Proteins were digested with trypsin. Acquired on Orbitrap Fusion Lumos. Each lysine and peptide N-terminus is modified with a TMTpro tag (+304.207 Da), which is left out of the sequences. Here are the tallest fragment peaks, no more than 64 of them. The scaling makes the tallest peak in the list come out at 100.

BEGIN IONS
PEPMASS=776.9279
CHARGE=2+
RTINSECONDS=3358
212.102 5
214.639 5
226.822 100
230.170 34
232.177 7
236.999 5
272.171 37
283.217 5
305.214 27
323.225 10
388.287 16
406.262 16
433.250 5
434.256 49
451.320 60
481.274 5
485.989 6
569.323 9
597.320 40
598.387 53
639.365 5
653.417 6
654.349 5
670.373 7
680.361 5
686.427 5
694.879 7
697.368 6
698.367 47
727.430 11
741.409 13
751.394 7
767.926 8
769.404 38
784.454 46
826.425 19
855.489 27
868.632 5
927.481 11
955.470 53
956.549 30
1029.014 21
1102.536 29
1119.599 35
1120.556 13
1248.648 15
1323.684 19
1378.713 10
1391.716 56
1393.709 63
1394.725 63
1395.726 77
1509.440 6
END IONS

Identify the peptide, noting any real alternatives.
EYTAGEFK (0.99)

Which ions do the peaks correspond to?
305.214 intact tag; 406.262 a1; 434.256 b1; 451.320 y1; 569.323 a2; 597.320 b2; 598.387 y2; 670.373 a3; 680.361 b3-H2O; 698.367 b3; 727.430 y3; 741.409 a4; 751.394 b4-H2O; 767.926 prec-H2O 2+; 769.404 b4; 784.454 y4; 826.425 b5; 855.489 y5; 955.470 b6; 1102.536 b7; 1119.599 y7